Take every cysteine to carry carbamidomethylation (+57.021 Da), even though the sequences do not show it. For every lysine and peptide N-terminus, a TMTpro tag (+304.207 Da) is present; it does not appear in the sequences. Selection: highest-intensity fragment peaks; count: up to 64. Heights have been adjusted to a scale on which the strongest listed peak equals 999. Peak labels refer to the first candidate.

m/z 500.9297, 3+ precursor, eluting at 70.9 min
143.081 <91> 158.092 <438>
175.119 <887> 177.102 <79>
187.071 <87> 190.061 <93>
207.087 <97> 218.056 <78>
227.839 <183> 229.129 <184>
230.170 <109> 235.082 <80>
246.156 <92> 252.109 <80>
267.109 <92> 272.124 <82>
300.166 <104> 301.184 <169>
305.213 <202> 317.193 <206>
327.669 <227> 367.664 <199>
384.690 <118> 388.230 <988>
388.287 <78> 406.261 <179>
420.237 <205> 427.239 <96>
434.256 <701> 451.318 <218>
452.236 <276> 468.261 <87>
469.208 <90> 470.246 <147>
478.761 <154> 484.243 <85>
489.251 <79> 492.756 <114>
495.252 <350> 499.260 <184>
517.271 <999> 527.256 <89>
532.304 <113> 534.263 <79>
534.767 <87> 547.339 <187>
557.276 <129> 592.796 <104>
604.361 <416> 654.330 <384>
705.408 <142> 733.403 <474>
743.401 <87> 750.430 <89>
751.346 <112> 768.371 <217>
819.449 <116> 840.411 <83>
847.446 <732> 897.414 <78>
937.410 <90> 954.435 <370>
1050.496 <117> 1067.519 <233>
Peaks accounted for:
175.119	y1+
246.156	y2+
317.193	y3+
388.230	y4+
517.271	y5+
654.330	y6+
327.669	y6++
768.371	y7+
384.690	y7++
897.414	y8+
954.435	y9+
1067.519	y10+
534.263	y10++
434.256	b1+
547.339	b2+
604.361	b3+
733.403	b4+
847.446	b5+
492.756	b6++
557.276	b7++
592.796	b8++
158.092	y1-NH3+
229.129	y2-NH3+
300.166	y3-NH3+
499.260	y5-H2O+
751.346	y7-NH3+
937.410	y9-NH3+
469.208	y9-NH3++
1050.496	y10-NH3+
484.243	b6-NH3++
406.261	a1+
705.408	a4+
819.449	a5+
495.252	precursor-NH3+++
143.081	internal AA
187.071	internal GE
252.109	internal NH
267.109	internal HE
272.124	internal EAA
305.213	whole tag
534.767	y10++ isotope
Peptide matches:
1. EIGENHEAAAR (prob. 99%)
Precursor error: +1.3 ppm
Protein: Spatacsin (SPG11, Q96JI7)
Protein positions: 2230-2240
Taxon: Homo sapiens
Residues the ladder does not order: none

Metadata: The biological source of the sample is Homo sapiens. Recorded for this sample: method: TMTpro 18-plex, Orbitrap HCD MS2. The proteins underwent trypsin digestion. For these spectra the fragmentation method was HCD.